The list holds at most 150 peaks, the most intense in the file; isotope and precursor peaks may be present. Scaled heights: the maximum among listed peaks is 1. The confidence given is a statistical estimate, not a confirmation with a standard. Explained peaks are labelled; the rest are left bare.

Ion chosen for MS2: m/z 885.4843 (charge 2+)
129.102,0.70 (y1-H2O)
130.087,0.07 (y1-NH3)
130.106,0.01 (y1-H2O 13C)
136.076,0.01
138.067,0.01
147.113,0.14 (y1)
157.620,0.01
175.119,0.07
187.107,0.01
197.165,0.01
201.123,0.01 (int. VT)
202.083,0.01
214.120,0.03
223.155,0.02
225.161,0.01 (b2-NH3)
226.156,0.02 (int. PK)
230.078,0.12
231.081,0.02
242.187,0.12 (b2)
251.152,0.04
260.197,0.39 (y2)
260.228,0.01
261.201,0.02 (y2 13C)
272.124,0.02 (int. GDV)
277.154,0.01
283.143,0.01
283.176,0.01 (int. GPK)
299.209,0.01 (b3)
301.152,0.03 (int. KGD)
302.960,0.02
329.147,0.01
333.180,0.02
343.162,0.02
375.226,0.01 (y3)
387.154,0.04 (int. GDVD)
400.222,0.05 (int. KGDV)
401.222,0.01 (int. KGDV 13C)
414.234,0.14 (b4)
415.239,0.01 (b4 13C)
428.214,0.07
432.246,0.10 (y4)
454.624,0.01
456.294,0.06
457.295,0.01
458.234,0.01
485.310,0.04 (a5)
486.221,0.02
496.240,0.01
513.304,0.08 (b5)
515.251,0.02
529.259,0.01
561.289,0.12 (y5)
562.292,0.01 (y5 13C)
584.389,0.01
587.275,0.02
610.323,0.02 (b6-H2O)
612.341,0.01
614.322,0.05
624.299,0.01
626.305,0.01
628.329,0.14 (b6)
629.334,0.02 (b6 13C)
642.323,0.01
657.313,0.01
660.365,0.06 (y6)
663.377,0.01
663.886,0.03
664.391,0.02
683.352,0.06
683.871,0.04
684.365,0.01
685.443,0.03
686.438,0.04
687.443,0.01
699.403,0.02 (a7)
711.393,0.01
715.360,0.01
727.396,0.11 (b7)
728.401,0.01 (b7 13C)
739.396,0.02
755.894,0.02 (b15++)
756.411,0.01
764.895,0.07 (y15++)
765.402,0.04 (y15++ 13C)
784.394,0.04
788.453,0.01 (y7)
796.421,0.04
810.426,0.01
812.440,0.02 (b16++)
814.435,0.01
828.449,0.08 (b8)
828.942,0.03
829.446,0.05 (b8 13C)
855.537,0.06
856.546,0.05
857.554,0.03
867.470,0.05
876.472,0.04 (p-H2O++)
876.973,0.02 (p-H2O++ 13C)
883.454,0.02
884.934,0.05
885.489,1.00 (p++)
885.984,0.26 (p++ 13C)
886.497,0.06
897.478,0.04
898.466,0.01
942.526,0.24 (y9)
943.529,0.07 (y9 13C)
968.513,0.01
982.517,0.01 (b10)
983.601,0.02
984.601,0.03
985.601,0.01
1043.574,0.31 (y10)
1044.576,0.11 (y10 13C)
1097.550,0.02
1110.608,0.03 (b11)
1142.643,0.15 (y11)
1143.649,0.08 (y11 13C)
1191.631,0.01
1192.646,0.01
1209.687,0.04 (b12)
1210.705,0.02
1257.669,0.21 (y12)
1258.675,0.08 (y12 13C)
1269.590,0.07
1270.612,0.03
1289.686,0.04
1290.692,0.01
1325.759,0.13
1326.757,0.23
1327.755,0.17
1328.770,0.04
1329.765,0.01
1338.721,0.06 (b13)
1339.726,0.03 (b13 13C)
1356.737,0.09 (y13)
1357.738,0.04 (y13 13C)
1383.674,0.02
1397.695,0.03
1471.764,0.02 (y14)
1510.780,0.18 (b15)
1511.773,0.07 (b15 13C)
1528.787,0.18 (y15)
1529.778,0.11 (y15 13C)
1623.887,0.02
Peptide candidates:
* IKGDVDVTGPKVEGDLK (near certain)
PTMs: none
Molecular formula: C77H132N20O27
Mass error: -1.7 ppm
Share of listed intensity explained: 71%
Cleavages seen: 14 of 16
Protein match: Neuroblast differentiation-associated protein AHNAK (AHNAK, Q09666)
Organism: Homo sapiens
Neutral mass: 1768.954 Da

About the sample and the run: Taxonomy: Homo sapiens. Conditions of this sample: material: cell line; strain: OVCAR5. Proteins were proteolysed with trypsin. The peptide ions were fragmented by HCD.